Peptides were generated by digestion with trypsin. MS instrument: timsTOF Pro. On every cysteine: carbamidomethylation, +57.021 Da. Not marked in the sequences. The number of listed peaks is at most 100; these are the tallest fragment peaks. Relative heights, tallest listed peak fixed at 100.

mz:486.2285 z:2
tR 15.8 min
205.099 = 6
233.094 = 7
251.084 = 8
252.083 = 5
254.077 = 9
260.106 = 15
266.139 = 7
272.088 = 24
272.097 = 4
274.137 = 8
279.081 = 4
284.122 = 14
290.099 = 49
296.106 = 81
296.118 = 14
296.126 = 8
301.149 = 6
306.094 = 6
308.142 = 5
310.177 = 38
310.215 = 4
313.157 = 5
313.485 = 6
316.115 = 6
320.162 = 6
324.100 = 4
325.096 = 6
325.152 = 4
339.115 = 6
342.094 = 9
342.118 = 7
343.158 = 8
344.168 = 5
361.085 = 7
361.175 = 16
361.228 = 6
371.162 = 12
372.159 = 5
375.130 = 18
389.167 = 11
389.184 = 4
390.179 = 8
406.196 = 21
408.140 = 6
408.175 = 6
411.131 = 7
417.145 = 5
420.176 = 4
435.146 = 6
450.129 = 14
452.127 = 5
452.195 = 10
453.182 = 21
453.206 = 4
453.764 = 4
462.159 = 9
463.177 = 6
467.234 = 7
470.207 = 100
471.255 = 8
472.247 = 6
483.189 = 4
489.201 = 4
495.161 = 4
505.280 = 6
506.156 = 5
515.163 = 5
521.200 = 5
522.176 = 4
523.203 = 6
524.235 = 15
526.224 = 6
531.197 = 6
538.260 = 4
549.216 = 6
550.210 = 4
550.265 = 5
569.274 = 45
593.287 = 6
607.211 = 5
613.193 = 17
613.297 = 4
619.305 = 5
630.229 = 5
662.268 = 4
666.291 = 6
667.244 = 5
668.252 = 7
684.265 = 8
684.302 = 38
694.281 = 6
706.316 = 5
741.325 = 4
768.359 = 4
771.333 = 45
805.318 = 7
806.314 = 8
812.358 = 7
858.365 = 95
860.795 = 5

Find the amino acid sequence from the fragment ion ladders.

For the precursor at m/z 486.2285 in charge state 2+, the neutral mass is 970.442 Da.

y ions, from the C-terminus, starting at water plus a proton (19.018):
y2 310.177: +291.159 = a gap that may be K + Y (this step gives no order)
y3 470.207: +160.030 = C(+57.02)
y4 569.274: +99.067 = V
y5 684.302: +115.028 = D
y6 771.333: +87.031 = S
y7 858.365: +87.032 = S
Beyond the last y ion, up to the whole peptide (MH+): 113.08 = L/I

Reading, N- to C-terminus: LSSDVC(291.159 Da) (unresolved stretches are given as masses). L = Leu or Ile.

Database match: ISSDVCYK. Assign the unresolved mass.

291.159 Da is YK, whose residues add up to 291.158.
The whole peptide comes to 970.443 Da, against 970.442 measured.

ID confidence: 0.99
Fragment matches: 310.177 y2, 470.207 y3, 569.274 y4, 684.302 y5, 771.333 y6, 858.365 y7, 452.195 y3-18, 453.182 y3-17, 666.291 y5-18, 272.088 int. SSD-18, 290.099 int. SSD, 389.167 int. SSDV